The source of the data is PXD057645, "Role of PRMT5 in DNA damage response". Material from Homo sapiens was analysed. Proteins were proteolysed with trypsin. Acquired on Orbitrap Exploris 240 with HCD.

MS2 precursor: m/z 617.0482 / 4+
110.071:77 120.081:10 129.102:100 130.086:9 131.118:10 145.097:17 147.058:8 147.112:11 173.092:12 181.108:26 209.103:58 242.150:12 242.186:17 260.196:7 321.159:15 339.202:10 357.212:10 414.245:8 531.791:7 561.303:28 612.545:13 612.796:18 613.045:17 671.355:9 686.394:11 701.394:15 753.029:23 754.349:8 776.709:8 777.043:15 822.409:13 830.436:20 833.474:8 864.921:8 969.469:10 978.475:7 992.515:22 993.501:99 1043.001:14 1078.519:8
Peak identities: {"Imm-H": 110.07, "y1-H2O": 129.10, "y1-NH3": 130.09, "y1": 147.11, "a2": 181.11, "b2": 209.10, "y2": 321.16, "prec-H2O++++": 612.55, "prec-NH3++++": 612.80, "prec-NH3++++ M+1": 613.05, "y6": 671.36, "y19+++": 753.03, "y20+++": 776.71, "y20+++ M+1": 777.04, "y16-H2O++": 969.47, "y16++": 978.48, "y17++": 1043.00, "y18++": 1078.52}
Sequences that fit:
* HATAEEVEEEERDRIPGPVC[Propionamide]K: low, 40%
* something else: low, 60%
Measured neutral mass: 2464.164 Da